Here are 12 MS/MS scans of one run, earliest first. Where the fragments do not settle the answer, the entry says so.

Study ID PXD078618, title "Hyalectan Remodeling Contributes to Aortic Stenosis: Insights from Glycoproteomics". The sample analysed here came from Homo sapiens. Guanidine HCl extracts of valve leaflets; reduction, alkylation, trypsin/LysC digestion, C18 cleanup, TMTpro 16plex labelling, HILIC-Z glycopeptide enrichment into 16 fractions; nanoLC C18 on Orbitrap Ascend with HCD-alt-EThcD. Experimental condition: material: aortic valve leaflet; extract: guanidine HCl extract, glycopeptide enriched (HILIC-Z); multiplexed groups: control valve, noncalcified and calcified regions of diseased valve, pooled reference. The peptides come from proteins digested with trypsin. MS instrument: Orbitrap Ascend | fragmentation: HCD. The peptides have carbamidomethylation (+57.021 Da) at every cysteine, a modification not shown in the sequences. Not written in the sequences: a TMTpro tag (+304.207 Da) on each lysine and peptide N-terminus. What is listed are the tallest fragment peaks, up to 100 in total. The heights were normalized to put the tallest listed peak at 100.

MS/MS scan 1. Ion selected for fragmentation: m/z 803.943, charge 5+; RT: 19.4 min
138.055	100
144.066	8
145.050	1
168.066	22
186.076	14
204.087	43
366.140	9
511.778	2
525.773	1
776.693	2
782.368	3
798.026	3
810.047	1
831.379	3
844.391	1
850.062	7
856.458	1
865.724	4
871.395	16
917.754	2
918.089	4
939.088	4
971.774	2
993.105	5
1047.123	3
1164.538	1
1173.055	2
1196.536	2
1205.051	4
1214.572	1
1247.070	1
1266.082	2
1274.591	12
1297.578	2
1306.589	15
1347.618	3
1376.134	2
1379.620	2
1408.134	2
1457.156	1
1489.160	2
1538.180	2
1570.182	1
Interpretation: no confident match

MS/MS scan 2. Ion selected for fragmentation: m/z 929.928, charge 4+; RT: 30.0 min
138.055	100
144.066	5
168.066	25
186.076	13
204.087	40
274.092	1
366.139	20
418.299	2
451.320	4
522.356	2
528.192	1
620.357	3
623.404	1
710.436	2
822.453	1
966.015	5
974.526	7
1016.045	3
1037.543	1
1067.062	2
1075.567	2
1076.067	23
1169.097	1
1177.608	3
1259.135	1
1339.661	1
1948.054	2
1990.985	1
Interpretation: LSDTTSQSNSTAK, glycosylated (about 1769 Da of glycan, composition uncertain)
Confidence in the match: good
Not ruled out: none found
Peak assignments:
* 138.06 = oxonium HexNAc fragment
* 144.07 = oxonium HexNAc fragment
* 168.07 = oxonium HexNAc-2H2O
* 186.08 = oxonium HexNAc-H2O
* 204.09 = oxonium HexNAc
* 366.14 = oxonium HexHexNAc
* 418.30 = b1+
* 451.32 = y1+
* 522.36 = y2+
* 528.19 = oxonium Hex2HexNAc
* 620.36 = b3+
* 623.40 = y3+
* 710.44 = y4+
* 822.45 = b5+
* 974.53 = Y0++
* 1037.54 = b7+
* 1076.07 = Y1++
* 1177.61 = Y2++
* 1339.66 = Y4++
* 1948.05 = Y0+

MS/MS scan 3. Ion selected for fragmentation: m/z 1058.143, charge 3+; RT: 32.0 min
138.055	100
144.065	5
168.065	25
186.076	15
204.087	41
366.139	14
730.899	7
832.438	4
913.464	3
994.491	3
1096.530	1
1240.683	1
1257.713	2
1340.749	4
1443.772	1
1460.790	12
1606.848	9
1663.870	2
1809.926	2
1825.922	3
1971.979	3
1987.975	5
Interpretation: no reliable match

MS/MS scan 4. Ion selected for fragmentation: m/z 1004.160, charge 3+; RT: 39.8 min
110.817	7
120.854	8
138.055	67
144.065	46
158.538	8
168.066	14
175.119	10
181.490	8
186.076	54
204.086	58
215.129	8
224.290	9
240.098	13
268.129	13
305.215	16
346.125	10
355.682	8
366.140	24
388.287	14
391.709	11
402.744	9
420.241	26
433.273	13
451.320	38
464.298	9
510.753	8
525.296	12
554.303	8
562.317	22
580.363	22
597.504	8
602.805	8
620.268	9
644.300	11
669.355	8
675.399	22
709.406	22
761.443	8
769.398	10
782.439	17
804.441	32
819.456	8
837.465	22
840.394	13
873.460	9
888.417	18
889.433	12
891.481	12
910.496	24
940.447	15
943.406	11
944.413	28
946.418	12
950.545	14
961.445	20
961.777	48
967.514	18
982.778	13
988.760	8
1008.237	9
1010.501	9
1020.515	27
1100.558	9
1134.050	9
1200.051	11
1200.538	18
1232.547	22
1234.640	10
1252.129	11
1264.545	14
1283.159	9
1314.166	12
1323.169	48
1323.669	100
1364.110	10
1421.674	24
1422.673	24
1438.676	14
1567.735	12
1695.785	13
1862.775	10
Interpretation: QEIESETTSEEQIQEEK + O-linked sugar of composition HexNAc1Hex1 (+365.132 Da) (site open)
Confidence in the match: good
Not ruled out: none found
Peak assignments:
* 138.06 = oxonium HexNAc fragment
* 144.07 = oxonium HexNAc fragment
* 168.07 = oxonium HexNAc-2H2O
* 186.08 = oxonium HexNAc-H2O
* 204.09 = oxonium HexNAc
* 305.22 = cleaved tag
* 346.13 = int ESE
* 366.14 = oxonium HexHexNAc
* 433.27 = b1+
* 451.32 = y1+
* 562.32 = b2+
* 580.36 = y2+
* 675.40 = b3+
* 709.41 = y3+
* 804.44 = b4+
* 819.46 = y4-H2O+
* 837.47 = y4+
* 873.46 = b5-H2O+
* 891.48 = b5+
* 950.55 = y5+
* 1020.52 = b6+
* 1323.17 = Y0++
* 1323.67 = Y0++ M+1
* 1438.68 = b10+
* 1567.74 = b11+
* 1695.79 = b12+

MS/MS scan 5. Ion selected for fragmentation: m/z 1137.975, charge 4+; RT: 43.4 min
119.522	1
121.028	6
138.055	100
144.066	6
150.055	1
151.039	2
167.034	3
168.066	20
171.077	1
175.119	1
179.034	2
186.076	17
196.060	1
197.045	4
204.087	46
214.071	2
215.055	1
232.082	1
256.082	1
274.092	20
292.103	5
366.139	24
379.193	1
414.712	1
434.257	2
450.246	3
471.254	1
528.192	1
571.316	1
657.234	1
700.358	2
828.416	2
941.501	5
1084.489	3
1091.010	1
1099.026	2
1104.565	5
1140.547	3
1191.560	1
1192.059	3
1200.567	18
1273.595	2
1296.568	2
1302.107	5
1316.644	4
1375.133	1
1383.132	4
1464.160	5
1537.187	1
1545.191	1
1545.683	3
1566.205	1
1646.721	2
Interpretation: EHEGAIYPDN[Glycan:HexNAc4Hex5Fuc1NeuAc2]TTDFQR picked at isotope +1
Confidence in the match: good
Not ruled out: none found
Mods: an N-glycan of composition HexNAc4Hex5Fuc1NeuAc2 on N10
Bond coverage: 10 of 15
Order not shown by the fragments: P8-D9, N10-D13, F14-Q15
Peak assignments:
* 138.06 = oxonium HexNAc fragment
* 144.07 = oxonium HexNAc fragment
* 168.07 = oxonium HexNAc-2H2O
* 175.12 = y1+
* 186.08 = oxonium HexNAc-H2O
* 204.09 = oxonium HexNAc
* 274.09 = oxonium NeuAc-H2O
* 292.10 = oxonium NeuAc
* 366.14 = oxonium HexHexNAc
* 379.19 = b4++
* 414.71 = b5++
* 434.26 = b1+
* 450.25 = y3+
* 471.25 = b6++
* 528.19 = oxonium Hex2HexNAc
* 571.32 = b2+
* 657.23 = oxonium HexHexNAcNeuAc
* 700.36 = b3+
* 828.42 = b5+
* 941.50 = b6+
* 1099.03 = Y0++
* 1104.57 = b7+
* 1200.57 = Y1++
* 1273.60 = Y1+Fuc++
* 1302.11 = Y2++
* 1316.64 = b9+
* 1375.13 = Y2+Fuc++
* 1383.13 = Y3++
* 1464.16 = Y4++
* 1545.19 = Y5++
* 1545.68 = Y5++ M+1

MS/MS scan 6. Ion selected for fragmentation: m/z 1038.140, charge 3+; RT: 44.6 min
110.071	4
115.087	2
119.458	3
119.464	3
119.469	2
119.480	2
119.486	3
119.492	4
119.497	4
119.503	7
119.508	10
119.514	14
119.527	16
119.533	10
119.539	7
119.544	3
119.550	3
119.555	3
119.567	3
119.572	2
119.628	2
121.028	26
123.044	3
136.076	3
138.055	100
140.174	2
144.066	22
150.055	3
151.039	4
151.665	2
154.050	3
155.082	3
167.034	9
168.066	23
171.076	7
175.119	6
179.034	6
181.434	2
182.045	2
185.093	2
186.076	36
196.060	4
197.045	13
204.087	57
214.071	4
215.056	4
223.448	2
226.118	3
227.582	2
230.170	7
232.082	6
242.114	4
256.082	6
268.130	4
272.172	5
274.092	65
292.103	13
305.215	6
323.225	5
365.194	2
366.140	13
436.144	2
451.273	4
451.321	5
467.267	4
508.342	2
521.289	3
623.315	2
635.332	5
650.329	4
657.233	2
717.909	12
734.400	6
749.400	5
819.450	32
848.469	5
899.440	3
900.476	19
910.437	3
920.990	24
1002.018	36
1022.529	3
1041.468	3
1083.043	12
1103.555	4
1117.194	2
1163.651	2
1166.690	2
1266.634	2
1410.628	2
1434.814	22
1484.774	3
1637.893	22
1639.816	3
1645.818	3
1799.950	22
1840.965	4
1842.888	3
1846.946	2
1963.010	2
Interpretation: TDEVVTLTPR plus O-linked sugar of composition HexNAc3Hex3NeuAc2 (+1677.587 Da), site not determined
Confidence in the match: good
Not ruled out: none found
Peak assignments:
* 138.06 = oxonium HexNAc fragment
* 144.07 = oxonium HexNAc fragment
* 168.07 = oxonium HexNAc-2H2O
* 175.12 = y1+
* 186.08 = oxonium HexNAc-H2O
* 204.09 = oxonium HexNAc
* 272.17 = y2+
* 274.09 = oxonium NeuAc-H2O
* 292.10 = oxonium NeuAc
* 305.22 = cleaved tag
* 366.14 = oxonium HexHexNAc
* 521.29 = b2+
* 650.33 = b3+
* 657.23 = oxonium HexHexNAcNeuAc
* 717.91 = Y0++
* 749.40 = b4+
* 819.45 = Y1++
* 848.47 = b5+
* 1163.65 = b8+
* 1434.81 = Y0+
* 1637.89 = Y1+

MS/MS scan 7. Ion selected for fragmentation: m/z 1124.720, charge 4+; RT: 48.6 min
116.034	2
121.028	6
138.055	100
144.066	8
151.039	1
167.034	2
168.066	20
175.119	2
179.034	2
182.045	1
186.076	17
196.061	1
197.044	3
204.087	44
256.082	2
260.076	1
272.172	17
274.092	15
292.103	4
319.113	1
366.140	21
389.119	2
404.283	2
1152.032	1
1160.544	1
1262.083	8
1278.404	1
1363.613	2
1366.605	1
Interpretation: VAYSNDSANWTEYQDPR with an N-glycan of about 2175 Da, composition not settled, taking the precursor as the M+1 isotope peak
Confidence in the match: good
Not ruled out: none found
Peak assignments:
* 138.06 = oxonium HexNAc fragment
* 144.07 = oxonium HexNAc fragment
* 168.07 = oxonium HexNAc-2H2O
* 175.12 = y1+
* 186.08 = oxonium HexNAc-H2O
* 204.09 = oxonium HexNAc
* 272.17 = y2+
* 366.14 = oxonium HexHexNAc
* 404.28 = b1+
* 1160.54 = Y0++
* 1262.08 = Y1++
* 1363.61 = Y2++
* 1366.61 = y11+

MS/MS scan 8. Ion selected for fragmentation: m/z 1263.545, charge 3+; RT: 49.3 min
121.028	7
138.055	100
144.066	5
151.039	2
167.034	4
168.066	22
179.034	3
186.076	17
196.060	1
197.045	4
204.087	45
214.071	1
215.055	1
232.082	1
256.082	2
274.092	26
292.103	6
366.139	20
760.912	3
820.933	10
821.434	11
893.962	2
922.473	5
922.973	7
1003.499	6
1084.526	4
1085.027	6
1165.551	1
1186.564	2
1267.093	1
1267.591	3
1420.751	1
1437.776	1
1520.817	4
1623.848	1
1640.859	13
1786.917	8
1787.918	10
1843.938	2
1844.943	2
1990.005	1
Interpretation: no confident match

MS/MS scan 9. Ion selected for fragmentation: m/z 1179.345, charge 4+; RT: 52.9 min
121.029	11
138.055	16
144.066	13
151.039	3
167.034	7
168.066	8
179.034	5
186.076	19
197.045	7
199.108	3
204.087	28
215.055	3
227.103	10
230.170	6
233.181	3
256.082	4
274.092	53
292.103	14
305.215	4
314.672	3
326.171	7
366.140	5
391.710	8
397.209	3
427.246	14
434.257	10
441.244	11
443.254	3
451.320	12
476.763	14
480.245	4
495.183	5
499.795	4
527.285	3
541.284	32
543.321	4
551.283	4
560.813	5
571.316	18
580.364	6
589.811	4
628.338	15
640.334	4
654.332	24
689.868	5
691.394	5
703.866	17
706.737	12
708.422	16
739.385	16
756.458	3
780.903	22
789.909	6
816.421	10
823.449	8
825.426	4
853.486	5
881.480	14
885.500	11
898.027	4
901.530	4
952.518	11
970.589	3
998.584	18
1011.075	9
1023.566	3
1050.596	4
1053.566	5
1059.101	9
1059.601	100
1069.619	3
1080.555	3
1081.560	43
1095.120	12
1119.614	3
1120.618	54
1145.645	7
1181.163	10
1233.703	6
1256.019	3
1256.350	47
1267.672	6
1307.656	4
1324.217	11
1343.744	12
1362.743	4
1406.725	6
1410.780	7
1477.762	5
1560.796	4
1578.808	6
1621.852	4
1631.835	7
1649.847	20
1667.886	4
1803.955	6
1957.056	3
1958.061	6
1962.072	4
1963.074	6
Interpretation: EHGPGVAEPEVATAPPEKEIPSLDQEK + O-linked sugar of composition HexNAc1Hex1NeuAc2 (+947.323 Da) (site open)
Confidence in the match: good
Not ruled out: none found
Peak assignments:
* 138.06 = oxonium HexNAc fragment
* 144.07 = oxonium HexNAc fragment
* 168.07 = oxonium HexNAc-2H2O
* 186.08 = oxonium HexNAc-H2O
* 199.11 = int EP-CO
* 204.09 = oxonium HexNAc
* 227.10 = int EP
* 274.09 = oxonium NeuAc-H2O
* 292.10 = oxonium NeuAc
* 305.22 = cleaved tag
* 314.67 = b3++
* 326.17 = int PEV
* 366.14 = oxonium HexHexNAc
* 391.71 = b5++
* 397.21 = int VAEP
* 434.26 = b1+
* 441.24 = b6++
* 451.32 = y1+
* 476.76 = b7++
* 541.28 = b8++
* 543.32 = a2+
* 551.28 = int PGVAEP
* 560.81 = y7++
* 571.32 = b2+
* 580.36 = y2+
* 589.81 = b9++
* 628.34 = b3+
* 654.33 = b10++
* 691.39 = y3-NH3+
* 703.87 = b11++
* 706.74 = y13+++
* 708.42 = y3+
* 739.39 = b12++
* 756.46 = int PPEK
* 780.90 = b13-H2O++
* 789.91 = b13++
* 816.42 = b14-H2O++
* 823.45 = y4+
* 825.43 = b14++
* 853.49 = a6+
* 881.48 = b6+
* 885.50 = int PPEKE
* 898.03 = y10++
* 901.53 = int PEKEI
* 952.52 = b7+
* 998.58 = int PPEKEI
* 1011.08 = y12++
* 1023.57 = y6+
* 1050.60 = y13-H2O++
* 1053.57 = a8+
* 1059.60 = y13++
* 1081.56 = b8+
* 1095.12 = y14++
* 1120.62 = y7+
* 1145.65 = y15++
* 1181.16 = y16++
* 1233.70 = y8+
* 1256.35 = Y0+++
* 1267.67 = b19++
* 1307.66 = b10+
* 1324.22 = b20++
* 1343.74 = y19++
* 1362.74 = y9+
* 1406.73 = b11+
* 1477.76 = b12+
* 1560.80 = b13-H2O+
* 1578.81 = b13+
* 1621.85 = a14+
* 1631.84 = b14-H2O+
* 1649.85 = b14+

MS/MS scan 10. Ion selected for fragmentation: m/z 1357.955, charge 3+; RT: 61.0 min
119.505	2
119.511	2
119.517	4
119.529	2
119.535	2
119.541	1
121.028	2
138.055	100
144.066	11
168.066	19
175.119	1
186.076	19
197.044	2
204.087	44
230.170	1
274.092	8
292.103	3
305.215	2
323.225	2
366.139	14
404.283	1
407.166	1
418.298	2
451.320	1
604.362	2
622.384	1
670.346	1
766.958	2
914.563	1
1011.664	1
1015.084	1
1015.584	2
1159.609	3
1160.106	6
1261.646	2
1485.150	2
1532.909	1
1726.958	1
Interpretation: no reliable match

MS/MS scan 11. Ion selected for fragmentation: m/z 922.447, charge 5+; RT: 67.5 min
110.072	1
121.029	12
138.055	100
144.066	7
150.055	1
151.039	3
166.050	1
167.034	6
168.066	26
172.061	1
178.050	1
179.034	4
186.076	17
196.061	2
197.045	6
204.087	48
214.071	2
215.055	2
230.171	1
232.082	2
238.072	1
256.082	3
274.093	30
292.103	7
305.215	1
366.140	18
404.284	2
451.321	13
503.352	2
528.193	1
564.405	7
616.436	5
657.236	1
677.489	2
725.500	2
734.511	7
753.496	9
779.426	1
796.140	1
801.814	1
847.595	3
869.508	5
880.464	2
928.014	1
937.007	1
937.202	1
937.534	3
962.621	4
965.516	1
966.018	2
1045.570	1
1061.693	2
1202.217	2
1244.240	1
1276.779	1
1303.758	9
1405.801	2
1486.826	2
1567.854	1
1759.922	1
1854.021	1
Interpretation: VVLHPN[Glycan:HexNAc4Hex5NeuAc2]YSQVDIGLIK
Confidence in the match: good
Not ruled out: none found
Mods: an N-glycan of composition HexNAc4Hex5NeuAc2 on N6
Bond coverage: 12 of 15
Order not shown by the fragments: P5-Y7, S8-Q9
Peak assignments:
* 110.07 = immonium H
* 138.06 = oxonium HexNAc fragment
* 144.07 = oxonium HexNAc fragment
* 168.07 = oxonium HexNAc-2H2O
* 186.08 = oxonium HexNAc-H2O
* 204.09 = oxonium HexNAc
* 274.09 = oxonium NeuAc-H2O
* 292.10 = oxonium NeuAc
* 305.22 = cleaved tag
* 366.14 = oxonium HexHexNAc
* 404.28 = b1+
* 451.32 = y1+
* 503.35 = b2+
* 528.19 = oxonium Hex2HexNAc
* 564.41 = y2+
* 616.44 = b3+
* 657.24 = oxonium HexHexNAcNeuAc
* 677.49 = y3+
* 725.50 = a4+
* 734.51 = y4+
* 753.50 = b4+
* 801.81 = Y0+++
* 847.60 = y5+
* 869.51 = Y1+++
* 937.20 = Y2+++
* 937.53 = Y2+++ M+1
* 962.62 = y6+
* 1061.69 = y7+
* 1202.22 = Y0++
* 1276.78 = y9+
* 1303.76 = Y1++

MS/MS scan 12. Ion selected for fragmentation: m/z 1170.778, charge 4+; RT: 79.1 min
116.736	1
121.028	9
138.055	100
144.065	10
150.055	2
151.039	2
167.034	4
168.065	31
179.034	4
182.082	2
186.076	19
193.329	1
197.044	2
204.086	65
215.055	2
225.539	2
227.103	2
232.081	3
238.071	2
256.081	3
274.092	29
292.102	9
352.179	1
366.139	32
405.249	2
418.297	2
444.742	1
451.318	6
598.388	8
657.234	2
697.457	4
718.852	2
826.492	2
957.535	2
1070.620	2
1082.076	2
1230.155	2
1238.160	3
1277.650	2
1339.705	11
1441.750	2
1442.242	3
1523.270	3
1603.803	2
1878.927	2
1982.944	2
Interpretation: LGACN[Glycan:HexNAc4Hex5NeuAc2]DTLQQLMEVFK
Confidence in the match: good
Not ruled out: none found
Mods: an N-glycan of composition HexNAc4Hex5NeuAc2 on N5
Bond coverage: 8 of 15
Order not shown by the fragments: G2-Q9
Peak assignments:
* 138.06 = oxonium HexNAc fragment
* 144.07 = oxonium HexNAc fragment
* 168.07 = oxonium HexNAc-2H2O
* 186.08 = oxonium HexNAc-H2O
* 204.09 = oxonium HexNAc
* 274.09 = oxonium NeuAc-H2O
* 292.10 = oxonium NeuAc
* 366.14 = oxonium HexHexNAc
* 418.30 = b1+
* 451.32 = y1+
* 598.39 = y2+
* 657.23 = oxonium HexHexNAcNeuAc
* 697.46 = y3+
* 826.49 = y4+
* 957.54 = y5+
* 1070.62 = y6+
* 1238.16 = Y0++
* 1277.65 = b9+
* 1339.71 = Y1++